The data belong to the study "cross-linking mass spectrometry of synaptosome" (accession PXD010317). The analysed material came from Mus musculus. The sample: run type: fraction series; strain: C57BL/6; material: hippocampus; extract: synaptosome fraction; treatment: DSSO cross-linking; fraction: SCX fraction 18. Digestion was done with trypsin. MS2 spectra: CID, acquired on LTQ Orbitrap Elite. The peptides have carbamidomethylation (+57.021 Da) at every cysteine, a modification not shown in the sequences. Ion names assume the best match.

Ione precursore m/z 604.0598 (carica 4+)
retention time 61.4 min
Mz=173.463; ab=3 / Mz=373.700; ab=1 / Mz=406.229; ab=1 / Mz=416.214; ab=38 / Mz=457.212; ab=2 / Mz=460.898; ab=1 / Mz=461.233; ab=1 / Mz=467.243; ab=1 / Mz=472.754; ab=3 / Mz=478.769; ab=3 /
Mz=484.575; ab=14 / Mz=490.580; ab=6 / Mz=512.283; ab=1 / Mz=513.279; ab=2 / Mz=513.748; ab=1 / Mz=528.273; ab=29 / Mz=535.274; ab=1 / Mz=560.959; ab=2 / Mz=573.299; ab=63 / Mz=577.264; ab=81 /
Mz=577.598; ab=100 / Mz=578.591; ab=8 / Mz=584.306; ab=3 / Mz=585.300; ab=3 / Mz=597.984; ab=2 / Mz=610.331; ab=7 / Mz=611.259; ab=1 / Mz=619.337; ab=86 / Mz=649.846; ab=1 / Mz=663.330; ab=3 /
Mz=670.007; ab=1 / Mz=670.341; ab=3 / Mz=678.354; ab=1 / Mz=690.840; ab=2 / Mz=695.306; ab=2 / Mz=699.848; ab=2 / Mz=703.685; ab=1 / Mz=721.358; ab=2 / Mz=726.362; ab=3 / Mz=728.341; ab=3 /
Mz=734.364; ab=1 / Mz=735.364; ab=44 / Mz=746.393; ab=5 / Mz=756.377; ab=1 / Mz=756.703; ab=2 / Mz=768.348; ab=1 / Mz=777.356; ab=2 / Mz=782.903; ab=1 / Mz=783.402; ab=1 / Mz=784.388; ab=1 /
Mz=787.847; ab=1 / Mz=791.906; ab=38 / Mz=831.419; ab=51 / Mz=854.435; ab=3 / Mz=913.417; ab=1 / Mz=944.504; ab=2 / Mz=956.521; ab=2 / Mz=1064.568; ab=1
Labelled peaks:
- y4, 406.229
- y5 +E, 535.274
- y6 +Q, 663.330
- y7 +A, 734.364
- y8 +P, 831.419
- y8++, 416.214
- y9 +L, 944.504
- y9++, 472.754
- b13++, 699.848
- b14++ +A, 735.364
- b14+++, 490.580
- b15++ +L, 791.906
- b15+++, 528.273
- b17+++ +PA, 584.306
- b19+++ +QE, 670.007
- b20+++ +T, 703.685
- b22+++ +AS, 756.377
- b13-H2O++, 690.840
- b14-H2O++, 726.362
- b15-H2O++, 782.903
- b19+++ 13C, 670.341
- b15-H2O++ 13C, 783.402
Proposed sequence: RPETKPSSDLEASALPAQETASK (confidence 90%)
PTMs: none | Monoisotopic mass: 2412.2132 Da | Mass error: -1.3 ppm | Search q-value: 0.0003 | Protein match: Isoform 2 of Protein FAM114A2 (Fam114a2, Q8VE88-2) | Precursor neutral mass: 2412.210 Da